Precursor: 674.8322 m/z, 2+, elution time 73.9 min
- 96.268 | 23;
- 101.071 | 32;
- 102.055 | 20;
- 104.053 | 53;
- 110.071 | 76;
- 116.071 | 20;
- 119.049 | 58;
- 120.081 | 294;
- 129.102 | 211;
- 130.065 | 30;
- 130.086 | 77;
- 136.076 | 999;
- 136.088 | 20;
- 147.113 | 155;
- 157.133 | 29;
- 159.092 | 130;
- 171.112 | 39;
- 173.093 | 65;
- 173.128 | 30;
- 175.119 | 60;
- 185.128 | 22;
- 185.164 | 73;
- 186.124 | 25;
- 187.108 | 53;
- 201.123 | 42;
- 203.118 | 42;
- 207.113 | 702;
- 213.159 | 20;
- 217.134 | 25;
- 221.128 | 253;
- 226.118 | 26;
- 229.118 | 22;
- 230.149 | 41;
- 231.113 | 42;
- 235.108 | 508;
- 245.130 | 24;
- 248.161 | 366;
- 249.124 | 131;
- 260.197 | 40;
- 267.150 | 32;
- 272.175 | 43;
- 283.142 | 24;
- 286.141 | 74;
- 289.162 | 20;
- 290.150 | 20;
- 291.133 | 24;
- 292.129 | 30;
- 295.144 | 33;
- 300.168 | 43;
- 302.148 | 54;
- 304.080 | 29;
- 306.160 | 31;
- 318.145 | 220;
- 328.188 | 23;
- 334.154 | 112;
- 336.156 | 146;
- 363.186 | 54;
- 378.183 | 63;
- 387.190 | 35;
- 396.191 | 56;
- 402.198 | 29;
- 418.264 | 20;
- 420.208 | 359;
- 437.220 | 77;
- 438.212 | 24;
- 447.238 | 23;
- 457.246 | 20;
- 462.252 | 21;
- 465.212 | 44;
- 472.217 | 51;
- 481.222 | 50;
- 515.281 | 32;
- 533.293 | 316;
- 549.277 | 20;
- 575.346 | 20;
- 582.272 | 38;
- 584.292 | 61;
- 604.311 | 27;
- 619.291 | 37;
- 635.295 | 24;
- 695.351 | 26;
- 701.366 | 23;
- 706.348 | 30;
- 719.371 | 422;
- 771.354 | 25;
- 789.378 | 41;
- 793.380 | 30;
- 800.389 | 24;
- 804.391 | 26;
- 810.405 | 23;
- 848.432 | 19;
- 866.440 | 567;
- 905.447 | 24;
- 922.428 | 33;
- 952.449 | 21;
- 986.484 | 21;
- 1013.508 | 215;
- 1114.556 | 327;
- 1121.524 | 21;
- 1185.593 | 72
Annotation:
  120.081 immonium F
  129.102 y(1)-H2O
  130.086 y(1)-NH3
  136.076 immonium Y
  147.113 y(1)
  159.092 immonium W
  171.112 int. LG
  173.093 int. AT
  207.113 a(2)
  221.128 int. TF-CO
  230.149 y(2)-H2O
  231.113 int. TF-H2O
  235.108 b(2)
  248.161 y(2)
  249.124 int. TF
  267.150 y(5)(2+)
  272.175 int. WL-CO
  286.141 int. LGD
  295.144 int. FF
  300.168 int. WL
  306.160 int. FW-CO
  318.145 b(3)-H2O
  334.154 int. FW
  336.156 b(3)
  363.186 y(3)
  378.183 int. TFF-H2O
  387.190 int. LGDT
  396.191 int. TFF
  402.198 y(4)-H2O
  420.208 y(4)
  447.238 int. FWL
  465.212 b(4)-H2O
  472.217 int. WLGD
  481.222 int. FFW
  515.281 y(5)-H2O
  533.293 y(5)
  582.272 int. TFFW
  584.292 y(10)-H2O(2+)
  701.366 y(6)-H2O
  719.371 y(6)
  848.432 y(7)-H2O
  866.440 y(7)
  986.484 b(8)
  1013.508 y(8)
  1114.556 y(9)
  1185.593 y(10)
Possible peptides:
1. YATFFWLGDTK (99%)
Elemental formula: C67H89N13O17
Theoretical neutral mass: 1347.6499 Da
Error: -0.1 ppm
Bonds covered: 10 of 10
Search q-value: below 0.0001
Neutral mass: 1347.650 Da

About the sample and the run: The sample was taken from Maribacter sp. MAR_2009_72. Sample conditions: strain: MAR_2009_72 (DSM 29384); material: cells; medium: HaHa_100V with 0.3 g/L casamino acids; treatment: galactose; dose: 2 g/L; time: harvest at OD600 0.25. Proteins were proteolysed with trypsin. Peptides were fragmented with HCD and the spectra were recorded on Q Exactive HF.